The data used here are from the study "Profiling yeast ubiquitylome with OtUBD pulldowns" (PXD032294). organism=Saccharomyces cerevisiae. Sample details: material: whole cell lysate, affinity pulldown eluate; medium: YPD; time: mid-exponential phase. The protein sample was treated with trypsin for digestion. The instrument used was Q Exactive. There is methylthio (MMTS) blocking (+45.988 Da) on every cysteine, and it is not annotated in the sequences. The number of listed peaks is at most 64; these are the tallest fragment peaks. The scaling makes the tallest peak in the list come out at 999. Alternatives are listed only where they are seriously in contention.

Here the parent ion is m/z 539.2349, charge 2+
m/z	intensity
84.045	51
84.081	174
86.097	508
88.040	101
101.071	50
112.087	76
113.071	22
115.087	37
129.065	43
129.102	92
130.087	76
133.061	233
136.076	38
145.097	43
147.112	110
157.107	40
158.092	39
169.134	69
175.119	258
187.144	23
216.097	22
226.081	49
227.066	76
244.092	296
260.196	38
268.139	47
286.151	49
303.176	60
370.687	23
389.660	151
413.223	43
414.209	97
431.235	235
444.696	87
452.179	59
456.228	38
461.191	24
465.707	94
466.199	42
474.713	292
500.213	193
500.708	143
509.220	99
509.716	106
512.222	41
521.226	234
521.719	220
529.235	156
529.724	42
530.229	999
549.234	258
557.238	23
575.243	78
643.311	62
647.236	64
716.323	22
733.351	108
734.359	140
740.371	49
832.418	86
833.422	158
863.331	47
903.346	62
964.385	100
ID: EGIPPDQQR plus a calcium ion in place of two protons (+37.947 Da), site not determined
Conf.: 0.90
Neutral mass: 1076.455 Da
Annotation:
530.23  p-H2O++
86.10  immonium L/I
175.12  y1+
431.24  y3+
529.24  y4-NH3+
88.04  immonium D
414.21  y3-NH3+
112.09  immonium R-NH3
647.24  b6+
643.31  y5+
903.35  b8+
303.18  y2+
84.05  immonium Q-NH3
101.07  immonium Q
286.15  y2-NH3+
740.37  y6+
413.22  y3-H2O+
157.11  y1-H2O+
158.09  y1-NH3+
370.69  y6++